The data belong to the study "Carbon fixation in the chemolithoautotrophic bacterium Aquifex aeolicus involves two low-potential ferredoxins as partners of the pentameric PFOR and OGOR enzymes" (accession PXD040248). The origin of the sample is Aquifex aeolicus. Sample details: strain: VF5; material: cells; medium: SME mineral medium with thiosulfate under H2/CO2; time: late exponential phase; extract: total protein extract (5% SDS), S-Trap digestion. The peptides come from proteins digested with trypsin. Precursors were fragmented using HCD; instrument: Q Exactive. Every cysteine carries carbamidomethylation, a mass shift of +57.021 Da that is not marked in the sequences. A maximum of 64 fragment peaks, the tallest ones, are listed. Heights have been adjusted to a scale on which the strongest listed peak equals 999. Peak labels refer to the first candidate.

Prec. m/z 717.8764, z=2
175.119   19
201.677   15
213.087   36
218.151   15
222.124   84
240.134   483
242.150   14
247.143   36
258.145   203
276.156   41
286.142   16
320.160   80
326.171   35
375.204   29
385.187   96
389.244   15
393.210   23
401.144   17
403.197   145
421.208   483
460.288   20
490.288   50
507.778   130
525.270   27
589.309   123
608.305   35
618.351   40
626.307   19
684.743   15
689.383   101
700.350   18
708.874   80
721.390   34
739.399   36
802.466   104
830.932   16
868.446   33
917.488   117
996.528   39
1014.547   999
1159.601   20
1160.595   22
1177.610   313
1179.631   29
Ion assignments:
* 276.16 = y2
* 389.24 = y3
* 490.29 = y4
* 618.35 = y5
* 689.38 = y6
* 802.47 = y7
* 917.49 = y8
* 1014.55 = y9
* 507.78 = y9(2+)
* 1177.61 = y10
* 589.31 = y10(2+)
* 258.15 = b2
* 421.21 = b3
* 1159.60 = b10
* 996.53 = y9-H2O
* 240.13 = b2-H2O
* 403.20 = b3-H2O
* 393.21 = a3
* 708.87 = prec-H2O(2+)
* 213.09 = PD internal
* 326.17 = PDL internal
* 525.27 = PDLAQ internal
* 1160.60 = b10 isotope
Rank 1: EKYPDLAQTLEK 99%
Mods: none
Monoisotopic mass: 1433.7402 Da
Precursor mass error: -1.4 ppm
Protein match: Transketolase (tkt, O67642)
Residues: 345-356